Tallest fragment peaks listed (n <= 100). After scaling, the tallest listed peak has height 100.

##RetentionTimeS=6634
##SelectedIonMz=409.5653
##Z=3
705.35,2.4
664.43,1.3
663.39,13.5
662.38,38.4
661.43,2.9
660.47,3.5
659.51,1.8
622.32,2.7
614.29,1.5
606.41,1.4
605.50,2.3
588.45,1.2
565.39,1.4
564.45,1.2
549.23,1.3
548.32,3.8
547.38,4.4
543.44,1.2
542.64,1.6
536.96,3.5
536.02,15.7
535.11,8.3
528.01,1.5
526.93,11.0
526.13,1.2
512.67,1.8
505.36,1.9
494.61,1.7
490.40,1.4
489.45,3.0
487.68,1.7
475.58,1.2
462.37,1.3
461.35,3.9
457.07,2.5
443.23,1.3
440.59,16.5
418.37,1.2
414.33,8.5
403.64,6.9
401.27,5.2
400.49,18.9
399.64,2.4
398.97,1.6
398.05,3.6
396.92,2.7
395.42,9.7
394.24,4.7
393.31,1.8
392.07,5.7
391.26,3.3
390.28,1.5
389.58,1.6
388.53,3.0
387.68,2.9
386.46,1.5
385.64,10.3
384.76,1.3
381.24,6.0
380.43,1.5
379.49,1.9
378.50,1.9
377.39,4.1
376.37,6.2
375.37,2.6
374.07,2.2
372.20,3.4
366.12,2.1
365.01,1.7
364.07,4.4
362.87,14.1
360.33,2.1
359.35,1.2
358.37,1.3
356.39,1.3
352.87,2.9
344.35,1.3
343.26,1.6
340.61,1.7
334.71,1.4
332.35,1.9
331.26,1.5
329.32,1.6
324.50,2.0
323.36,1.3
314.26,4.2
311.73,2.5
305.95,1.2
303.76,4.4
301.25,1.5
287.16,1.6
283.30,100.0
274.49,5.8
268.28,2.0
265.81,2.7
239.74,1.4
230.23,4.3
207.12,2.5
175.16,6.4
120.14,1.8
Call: (+229.16)-GLFDSFRR (confidence 99%)
Elemental formula: C53[13C]4H88N15[15N]O14 | Organism: Mus musculus | Neutral mass: 1225.674 Da
Peak labels: y1 = 175.16, y4^2+ = 283.30, b2 = 400.49, y6^2+ = 414.33, b7^2+ = 526.93, b4 = 662.38, b4 13C = 663.39

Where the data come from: The material is from Mus musculus. Protease for the digest: trypsin. Setup: Orbitrap Fusion Lumos, CID. Fragment tolerance: 0.5 m/z.